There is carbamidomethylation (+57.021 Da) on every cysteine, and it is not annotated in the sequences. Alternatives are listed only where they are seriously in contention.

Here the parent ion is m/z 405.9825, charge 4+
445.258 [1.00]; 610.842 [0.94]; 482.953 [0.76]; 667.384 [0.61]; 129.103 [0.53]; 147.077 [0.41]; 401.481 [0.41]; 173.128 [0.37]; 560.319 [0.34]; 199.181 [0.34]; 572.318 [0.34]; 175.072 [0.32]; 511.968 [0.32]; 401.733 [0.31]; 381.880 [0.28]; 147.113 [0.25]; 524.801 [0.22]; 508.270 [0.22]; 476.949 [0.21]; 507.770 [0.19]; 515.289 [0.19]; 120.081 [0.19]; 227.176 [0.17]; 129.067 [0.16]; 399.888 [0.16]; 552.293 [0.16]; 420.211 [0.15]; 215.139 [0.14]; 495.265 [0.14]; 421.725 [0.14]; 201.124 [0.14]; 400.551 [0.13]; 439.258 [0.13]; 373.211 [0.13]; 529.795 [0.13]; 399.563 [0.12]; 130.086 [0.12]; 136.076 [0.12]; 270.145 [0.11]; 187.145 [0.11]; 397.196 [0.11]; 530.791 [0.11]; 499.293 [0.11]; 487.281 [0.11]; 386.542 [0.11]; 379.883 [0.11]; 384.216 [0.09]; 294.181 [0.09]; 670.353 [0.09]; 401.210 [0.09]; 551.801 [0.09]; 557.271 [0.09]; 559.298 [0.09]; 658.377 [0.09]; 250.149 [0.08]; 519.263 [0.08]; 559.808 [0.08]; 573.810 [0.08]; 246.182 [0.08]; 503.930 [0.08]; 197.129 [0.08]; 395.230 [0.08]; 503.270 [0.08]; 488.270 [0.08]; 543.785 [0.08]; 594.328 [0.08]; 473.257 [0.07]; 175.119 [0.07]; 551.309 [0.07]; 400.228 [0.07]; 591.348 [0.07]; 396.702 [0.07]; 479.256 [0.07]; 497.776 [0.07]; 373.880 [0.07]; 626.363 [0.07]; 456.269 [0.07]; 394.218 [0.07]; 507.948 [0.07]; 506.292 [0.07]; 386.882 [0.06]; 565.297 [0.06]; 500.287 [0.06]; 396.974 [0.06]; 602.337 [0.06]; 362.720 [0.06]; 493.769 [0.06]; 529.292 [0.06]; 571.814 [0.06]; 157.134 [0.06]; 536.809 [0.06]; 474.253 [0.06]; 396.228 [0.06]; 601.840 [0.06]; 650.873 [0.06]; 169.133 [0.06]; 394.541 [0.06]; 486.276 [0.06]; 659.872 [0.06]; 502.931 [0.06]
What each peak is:
129.10: y(1)-H2O
130.09: y(1)-NH3
147.08: a(2)
147.11: y(1)
173.13: internal-SI-CO
175.07: b(2)
187.15: internal-LT-CO
197.13: internal-LT-H2O
199.18: internal-IL-CO
201.12: internal-SI
215.14: internal-LT
227.18: internal-IL
270.15: b(3)-H2O
373.88: y(10)+++
401.48: prec-H2O++++
401.73: prec-H2O++++ isotope
420.21: y(4)
445.26: y(12)+++
456.27: y(8)++
482.95: y(13)+++
511.97: y(14)+++
524.80: y(9)++
551.31: y(10)-H2O++
551.80: y(10)-NH3++
557.27: y(5)
560.32: y(10)++
601.84: y(11)-H2O++
602.34: y(11)-H2O++ isotope
610.84: y(11)++
658.38: y(12)-H2O++
667.38: y(12)++
670.35: y(6)
First choice: SSILTAHKIIHSGEK (99%)
Modifications: none | Formula: C71H121N21O22 | Theoretical neutral mass: 1619.8995 Da | Precursor error: +0.9 ppm | Backbone bonds with an ion: 11 of 14 | Precursor neutral mass: 1619.901 Da | Order taken from the database: K8-I9, S12-E14

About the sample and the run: MS2 fragmentation method: HCD. The sample consists of synthetic peptides.